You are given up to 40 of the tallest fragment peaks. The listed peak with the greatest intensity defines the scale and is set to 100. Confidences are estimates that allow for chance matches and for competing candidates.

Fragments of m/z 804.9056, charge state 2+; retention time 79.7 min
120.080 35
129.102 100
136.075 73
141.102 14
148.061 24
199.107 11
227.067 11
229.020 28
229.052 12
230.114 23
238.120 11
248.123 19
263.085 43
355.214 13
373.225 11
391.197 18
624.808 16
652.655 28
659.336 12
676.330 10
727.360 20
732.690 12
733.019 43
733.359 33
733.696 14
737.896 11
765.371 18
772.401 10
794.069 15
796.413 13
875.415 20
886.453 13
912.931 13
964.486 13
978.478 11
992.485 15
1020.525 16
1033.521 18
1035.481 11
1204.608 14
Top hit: KC[Carbamidomethyl]QLEINFNTLQT, 90%
PTMs: carbamidomethylation on C2
Monoisotopic mass: 1607.7977 Da
Precursor error: -0.7 ppm
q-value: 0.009
Neutral mass: 1607.797 Da
Residues whose order the peaks leave open: K1-I6, N9-T10, Q12-T13
Fragment matches: 248.12 y2, 772.40 b6, 886.45 b7, 1033.52 b8, 624.81 b10^2+, 230.11 y2-H2O, 120.08 imm(F)

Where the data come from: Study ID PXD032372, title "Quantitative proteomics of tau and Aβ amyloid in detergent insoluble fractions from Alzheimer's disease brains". Species: Homo sapiens. Recorded for this sample: material: frontal cortex; clinical group: Alzheimer's disease. The digestion used Lys-N. Instrument and fragmentation method: Orbitrap Eclipse, HCD.